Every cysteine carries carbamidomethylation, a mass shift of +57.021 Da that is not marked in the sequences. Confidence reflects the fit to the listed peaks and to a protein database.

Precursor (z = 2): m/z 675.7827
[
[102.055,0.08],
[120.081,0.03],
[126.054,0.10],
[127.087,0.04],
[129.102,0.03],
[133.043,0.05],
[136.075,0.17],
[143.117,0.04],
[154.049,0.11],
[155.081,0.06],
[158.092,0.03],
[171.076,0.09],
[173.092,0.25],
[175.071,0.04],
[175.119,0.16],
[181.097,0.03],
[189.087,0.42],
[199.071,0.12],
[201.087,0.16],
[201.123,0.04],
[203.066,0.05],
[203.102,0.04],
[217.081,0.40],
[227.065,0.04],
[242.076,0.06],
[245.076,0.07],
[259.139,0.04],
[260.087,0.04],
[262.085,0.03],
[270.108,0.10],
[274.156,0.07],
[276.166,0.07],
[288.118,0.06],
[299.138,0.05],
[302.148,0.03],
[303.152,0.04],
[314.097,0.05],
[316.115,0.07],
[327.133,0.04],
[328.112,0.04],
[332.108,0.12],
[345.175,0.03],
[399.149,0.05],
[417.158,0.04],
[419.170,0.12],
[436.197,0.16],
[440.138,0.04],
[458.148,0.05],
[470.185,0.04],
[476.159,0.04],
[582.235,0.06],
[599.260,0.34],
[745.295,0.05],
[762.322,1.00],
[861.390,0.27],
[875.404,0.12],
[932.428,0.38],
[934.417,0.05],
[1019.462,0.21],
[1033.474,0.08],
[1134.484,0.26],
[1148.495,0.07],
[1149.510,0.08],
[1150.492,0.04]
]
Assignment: AEDTATYYCTR
Estimated probability: 0.99
Alternatives: -
Calculated mass: 1349.5558 Da
Backbone bonds with an ion: 8 of 10
Residues the ladder does not order: A1-E2, A5-T6
Peak identities: 102.055 = imm(E), 133.043 = imm(C(cam)), 136.075 = imm(Y), 158.092 = y1-NH3, 173.092 = a2, 175.119 = y1, 189.087 = int. DT-CO, 199.071 = int. DT-H2O, 201.087 = b2, 217.081 = int. DT, 227.065 = int. ED-H2O, 245.076 = int. ED, 259.139 = y2-NH3, 262.085 = int. CT, 276.166 = y2, 288.118 = a3, 299.138 = int. YY-CO, 316.115 = b3, 327.133 = int. YY, 399.149 = b4-H2O, 417.158 = b4, 419.170 = y3-NH3, 436.197 = y3, 470.185 = b5-H2O, 582.235 = y4-NH3, 599.260 = y4, 745.295 = y5-NH3, 762.322 = y5, 1150.492 = y9

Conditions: The material is from Homo sapiens. Sample conditions: material: saliva. Protein cleavage by trypsin. Measured on Q Exactive (HCD).